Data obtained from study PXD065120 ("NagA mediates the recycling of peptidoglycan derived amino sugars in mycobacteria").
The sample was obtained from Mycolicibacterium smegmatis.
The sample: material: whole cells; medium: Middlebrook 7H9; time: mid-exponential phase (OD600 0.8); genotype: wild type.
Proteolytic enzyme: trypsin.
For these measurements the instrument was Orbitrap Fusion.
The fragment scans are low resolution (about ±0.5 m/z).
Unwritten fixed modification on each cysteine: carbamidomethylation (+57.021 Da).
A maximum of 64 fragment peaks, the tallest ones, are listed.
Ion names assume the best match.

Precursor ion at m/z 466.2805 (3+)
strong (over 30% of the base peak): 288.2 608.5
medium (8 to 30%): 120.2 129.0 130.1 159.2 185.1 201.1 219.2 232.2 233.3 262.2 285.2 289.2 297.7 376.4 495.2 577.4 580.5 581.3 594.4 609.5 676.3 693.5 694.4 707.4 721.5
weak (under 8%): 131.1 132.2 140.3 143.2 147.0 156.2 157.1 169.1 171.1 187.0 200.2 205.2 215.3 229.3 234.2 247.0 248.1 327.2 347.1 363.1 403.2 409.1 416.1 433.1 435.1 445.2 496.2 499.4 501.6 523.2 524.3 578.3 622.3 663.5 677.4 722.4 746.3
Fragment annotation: 129.0 a1; 157.1 y1-H2O; 285.2 b2; 288.2 y2; 403.2 y3; 495.2 b4; 496.2 b4 13C; 577.4 y5; 578.3 y5 13C; 580.5 a5; 608.5 b5; 609.5 b5 13C; 676.3 y6; 677.4 y6 13C; 721.5 b6; 722.4 b6 13C
Candidates:
1. RQPLLIVSSDLR | 99%
Theoretical neutral mass: 1395.8198 Da | Matched intensity: 43% | Backbone bonds with an ion: 7 of 11 | Protein: Phosphoglycerate mutase (MSMEI_4467, I7GCI6) | Residues: 48-59 | Organism: Mycolicibacterium smegmatis | Observed mass: 1395.820 Da